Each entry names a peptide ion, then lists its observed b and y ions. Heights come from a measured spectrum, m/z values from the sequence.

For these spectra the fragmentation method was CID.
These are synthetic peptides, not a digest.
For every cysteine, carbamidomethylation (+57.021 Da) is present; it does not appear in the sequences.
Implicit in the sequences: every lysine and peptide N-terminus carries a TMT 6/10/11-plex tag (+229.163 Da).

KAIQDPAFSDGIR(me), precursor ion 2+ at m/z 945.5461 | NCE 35
359.240,130 y3
390.206,20 y7++
587.428,60 b1
658.465,40 b2
665.400,30 b8++
708.367,10 y6
766.430,50 b10++
771.549,60 b3
794.940,20 b11++
851.482,40 b12++
876.457,929 y8
899.608,60 b4
991.484,10 y9
1014.635,999 b5
1182.725,20 b7
1232.627,20 y11
1303.664,50 y12
1329.793,10 b8
1531.852,190 b10
1701.958,20 b12

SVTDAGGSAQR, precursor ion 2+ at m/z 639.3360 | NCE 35
288.148,10 y6++
303.178,30 y2
317.202,140 b1
374.215,20 y3
416.271,150 b2
431.704,20 y9++
461.247,30 y4
481.239,50 y10++
517.318,130 b3
518.268,50 y5
575.290,150 y6
632.345,999 b4
646.327,799 y7
703.382,120 b5
760.404,70 b6
761.354,90 y8
817.425,90 b7
862.401,190 y9
904.457,100 b8
961.470,100 y10
975.494,100 b9
1103.553,210 b10

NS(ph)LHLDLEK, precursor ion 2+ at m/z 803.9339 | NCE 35
344.213,100 b1
376.276,150 y1
505.318,60 y2
511.211,30 b2
616.300,999 b8++
618.402,470 y3
733.429,170 y4
761.354,80 b4
846.513,120 y5
874.439,80 b5
983.572,210 y6
989.465,260 b6
1096.656,200 y7
1102.550,40 b7
1231.592,80 b8
1263.655,10 y8

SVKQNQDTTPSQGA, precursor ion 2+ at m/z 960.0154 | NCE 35
317.202,20 b1
416.271,40 b2
459.220,330 y5
560.267,60 y6
629.861,939 b7++
680.385,260 b8++
730.909,999 b9++
752.384,10 y12++
773.529,110 b3
776.342,60 y8
779.435,20 b10++
822.951,150 b11++
886.981,889 b12++
901.587,160 b4
904.401,340 y9
915.492,400 b13++
1015.630,240 b5
1018.444,40 y10
1143.689,80 b6
1258.716,380 b7
1359.763,180 b8
1460.811,500 b9